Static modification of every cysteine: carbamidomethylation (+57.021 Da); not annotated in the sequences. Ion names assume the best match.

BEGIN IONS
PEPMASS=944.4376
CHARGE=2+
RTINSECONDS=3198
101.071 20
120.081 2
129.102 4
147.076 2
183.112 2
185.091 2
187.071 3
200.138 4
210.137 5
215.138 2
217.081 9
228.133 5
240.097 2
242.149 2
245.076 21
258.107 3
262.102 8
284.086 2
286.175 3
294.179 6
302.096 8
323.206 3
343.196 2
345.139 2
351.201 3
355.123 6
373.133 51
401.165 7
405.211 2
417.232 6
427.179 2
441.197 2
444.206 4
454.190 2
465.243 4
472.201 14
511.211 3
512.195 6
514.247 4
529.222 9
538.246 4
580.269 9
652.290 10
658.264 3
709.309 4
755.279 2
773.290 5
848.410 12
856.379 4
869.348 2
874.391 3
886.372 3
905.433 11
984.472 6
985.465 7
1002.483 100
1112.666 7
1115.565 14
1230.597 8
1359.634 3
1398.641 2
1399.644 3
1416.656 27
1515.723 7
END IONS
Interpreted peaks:
294.179  y2 +FK
538.246  y4 +DE
652.290  y5 +N
848.410  y7 +PV
905.433  y8 +G
1002.483  y9 +P
1115.565  y10 +L
1230.597  y11 +D
1359.634  y12 +E
1416.656  y13 +G
1515.723  y14 +V
245.076  b2 +DE
373.133  b3 +Q
472.201  b4 +V
529.222  b5 +G
658.264  b6 +E
773.290  b7 +D
886.372  b8 +L
129.102  y1-18
405.211  y3-18
984.472  y9-18
985.465  y9-17
1398.641  y13-18
355.123  b3-18
454.190  b4-18
511.211  b5-18
512.195  b5-17
755.279  b7-18
869.348  b8-17
217.081  a2
345.139  a3
444.206  a4
187.071  int(GE)
200.138  int(QV-28)
228.133  int(QV)
240.097  int(EQ-18)
258.107  int(EQ)
284.086  int(GED-18)
302.096  int(GED)
351.201  int(PGPV)
401.165  int(VGED)
465.243  int(PGPVN)
580.269  int(PGPVND)
101.071  imm. Q
120.081  imm. F
1399.644  y13-18 iso1
Top candidate: DEQVGEDLPGPVNDEFK, probability 99%
Mods: none; Theoretical neutral mass: 1886.8534 Da; Explained intensity: 87%; Backbone bonds with an ion: 12 of 16; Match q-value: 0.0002; Protein: phosphoenolpyruvate carboxykinase (GTP) (LOC116303070, A0A6P8IMW7); Protein positions: 618-634; Precursor neutral mass: 1886.861 Da; Stretches of unproven order: D1-E2, P11-V12, D14-E15, F16-K17

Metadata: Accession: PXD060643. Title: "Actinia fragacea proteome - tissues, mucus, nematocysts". Sample source (organism): Actinia fragacea. The sample: extract: SDT buffer protein extract, trypsin digest. Digestion: trypsin. Which instrument? Q Exactive HF.